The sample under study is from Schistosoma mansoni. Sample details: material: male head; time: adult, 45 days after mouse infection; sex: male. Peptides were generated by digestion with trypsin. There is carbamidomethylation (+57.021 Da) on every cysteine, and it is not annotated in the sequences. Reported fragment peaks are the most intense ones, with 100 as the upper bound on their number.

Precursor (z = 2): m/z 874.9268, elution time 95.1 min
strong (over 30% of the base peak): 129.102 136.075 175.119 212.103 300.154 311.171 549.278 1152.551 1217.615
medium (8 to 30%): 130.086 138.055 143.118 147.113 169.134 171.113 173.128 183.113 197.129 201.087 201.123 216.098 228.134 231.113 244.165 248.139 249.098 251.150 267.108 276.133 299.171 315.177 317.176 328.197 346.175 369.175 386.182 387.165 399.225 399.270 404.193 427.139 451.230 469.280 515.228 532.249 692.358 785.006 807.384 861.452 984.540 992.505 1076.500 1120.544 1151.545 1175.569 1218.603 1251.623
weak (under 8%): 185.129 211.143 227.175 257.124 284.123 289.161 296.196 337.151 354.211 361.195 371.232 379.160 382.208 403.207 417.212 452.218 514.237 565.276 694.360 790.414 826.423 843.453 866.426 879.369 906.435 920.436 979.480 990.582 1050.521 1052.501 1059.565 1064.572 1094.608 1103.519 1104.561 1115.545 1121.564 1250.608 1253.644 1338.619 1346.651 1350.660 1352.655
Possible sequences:
1. QFQQPQMAQLPYNR [0.99]
Mods: none
Elemental formula: C77H117N23O22S
Theoretical neutral mass: 1747.8464 Da
Mass error: -4.2 ppm
Bond coverage: 11 of 13
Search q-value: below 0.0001
Residues whose order the peaks leave open: Q1-F2, Q9-L10
Annotated peaks: {"175.119": "y1", "289.161": "y2", "452.218": "y3", "549.278": "y4", "790.414": "y6", "861.452": "y7", "992.505": "y8", "1120.544": "y9", "1217.615": "y10", "276.133": "b2", "404.193": "b3", "532.249": "b4", "1103.519": "y9-NH3", "386.182": "b3-H2O", "387.165": "b3-NH3", "514.237": "b4-H2O", "515.228": "b4-NH3", "248.139": "a2", "866.426": "precursor-NH3++", "136.075": "imm(Y)"}
Probable second peptide in the scan: VAEVVVTKDDCLLMR, charge 2, m/z 874.46; its peaks: b2 171.113, b3 300.154, b4 399.225, y5 692.358, y6 807.384, y9 1151.545